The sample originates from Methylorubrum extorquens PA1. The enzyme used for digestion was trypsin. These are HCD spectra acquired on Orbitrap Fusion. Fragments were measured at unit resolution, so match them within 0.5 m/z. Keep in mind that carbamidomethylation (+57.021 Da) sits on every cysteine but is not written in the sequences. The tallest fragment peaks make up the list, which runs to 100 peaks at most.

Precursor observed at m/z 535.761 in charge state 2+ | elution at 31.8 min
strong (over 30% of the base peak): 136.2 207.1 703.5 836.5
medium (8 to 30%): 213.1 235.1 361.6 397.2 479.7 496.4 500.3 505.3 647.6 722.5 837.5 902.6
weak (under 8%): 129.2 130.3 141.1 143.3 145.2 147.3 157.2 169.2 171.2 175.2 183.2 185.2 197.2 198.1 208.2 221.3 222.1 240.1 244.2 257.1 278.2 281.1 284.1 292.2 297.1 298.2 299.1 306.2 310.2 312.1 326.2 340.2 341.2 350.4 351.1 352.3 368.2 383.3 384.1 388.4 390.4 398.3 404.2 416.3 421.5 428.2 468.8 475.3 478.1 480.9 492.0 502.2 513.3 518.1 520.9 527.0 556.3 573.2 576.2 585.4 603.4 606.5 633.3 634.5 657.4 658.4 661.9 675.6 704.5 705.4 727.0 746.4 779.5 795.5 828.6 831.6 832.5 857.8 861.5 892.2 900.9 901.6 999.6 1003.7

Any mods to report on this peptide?
No modification to report.

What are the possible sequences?
AYGGPEVSYK (high)

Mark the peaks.
136.2 -> immonium Y; 207.1 -> a2; 235.1 -> b2; 292.2 -> b3; 310.2 -> y2; 361.6 -> y6(2+); 397.2 -> y3; 398.3 -> y3+i; 496.4 -> y4; 500.3 -> y9(2+); 722.5 -> y6; 779.5 -> y7; 836.5 -> y8; 837.5 -> y8+i; 999.6 -> y9